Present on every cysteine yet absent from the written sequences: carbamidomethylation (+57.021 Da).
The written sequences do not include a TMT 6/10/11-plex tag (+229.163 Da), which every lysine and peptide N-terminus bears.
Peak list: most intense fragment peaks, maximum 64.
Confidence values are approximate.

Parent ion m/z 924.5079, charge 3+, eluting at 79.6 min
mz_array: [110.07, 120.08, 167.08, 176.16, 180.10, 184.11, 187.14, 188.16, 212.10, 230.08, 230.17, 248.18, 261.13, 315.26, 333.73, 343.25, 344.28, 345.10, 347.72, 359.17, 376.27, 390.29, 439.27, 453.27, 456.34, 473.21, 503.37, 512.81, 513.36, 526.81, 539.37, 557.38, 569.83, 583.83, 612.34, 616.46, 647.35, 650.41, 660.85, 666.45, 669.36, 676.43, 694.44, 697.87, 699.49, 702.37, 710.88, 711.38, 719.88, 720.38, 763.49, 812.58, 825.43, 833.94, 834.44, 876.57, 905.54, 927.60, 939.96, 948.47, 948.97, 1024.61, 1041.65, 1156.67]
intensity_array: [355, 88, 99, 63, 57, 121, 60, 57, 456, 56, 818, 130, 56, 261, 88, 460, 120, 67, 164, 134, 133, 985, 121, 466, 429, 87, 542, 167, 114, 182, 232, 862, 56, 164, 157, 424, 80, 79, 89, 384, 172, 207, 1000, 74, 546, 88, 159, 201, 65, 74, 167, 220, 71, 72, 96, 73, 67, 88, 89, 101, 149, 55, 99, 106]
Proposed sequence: no reliable match

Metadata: Species of origin: Mus musculus. Experimental condition: material: CD4+ T cell blasts; extract: streptavidin affinity purification; mixed: p110δ-AviTag vs control pull-down, unstimulated vs TCR-stimulated. The protease here was trypsin. Fragment spectra were generated by HCD and measured on Q Exactive Plus.